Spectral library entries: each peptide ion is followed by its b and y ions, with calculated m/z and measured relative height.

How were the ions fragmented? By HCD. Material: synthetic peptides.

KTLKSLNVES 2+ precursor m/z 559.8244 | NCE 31
106.050	31	y1
230.150	18	b2
235.092	38	y2
334.161	10	y3
343.234	38	b3
393.248	15	b7^2+
442.782	59	b8^2+
448.204	3	y4
471.329	25	b4
507.303	100	b9^2+
558.361	7	b5
671.445	13	b6
776.415	13	y7
785.488	49	b7
884.556	93	b8
889.499	21	y8
990.547	33	y9
1013.599	11	b9

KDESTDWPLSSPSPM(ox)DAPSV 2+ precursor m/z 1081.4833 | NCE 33
205.118	16	y2
244.129	5	b2
302.171	100	y3
373.208	6	y4
561.251	6	b5
676.278	22	b6
732.323	28	y7
862.358	40	b7
916.408	15	y9
959.411	3	b8
1003.440	8	y10
1072.495	11	b9
1159.527	7	b10
1246.559	7	b11
1300.609	5	y13
1430.643	3	b13

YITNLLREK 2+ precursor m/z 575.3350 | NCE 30
147.113	4	y1
276.155	2	y2
277.155	25	b2
378.202	5	b3
386.737	2	y6^2+
432.257	7	y3
437.261	32	y7^2+
437.761	11	b7^2+
492.245	3	b4
493.803	12	y8^2+
545.341	17	y4
605.329	2	b5
658.425	10	y5
772.468	20	y6
873.515	100	y7
874.515	36	b7
986.599	5	y8
1003.557	3	b8

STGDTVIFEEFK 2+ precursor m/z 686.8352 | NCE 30
147.113	15	y1
189.087	85	b2
246.108	4	b3
294.181	38	y2
361.135	30	b4
423.224	23	y3
462.183	18	b5
552.266	30	y4
561.251	12	b6
643.319	1	y11^2+
674.336	3	b7
699.335	76	y5
812.419	100	y6
911.487	40	y7
1012.535	33	y8
1127.562	14	y9
1184.583	71	y10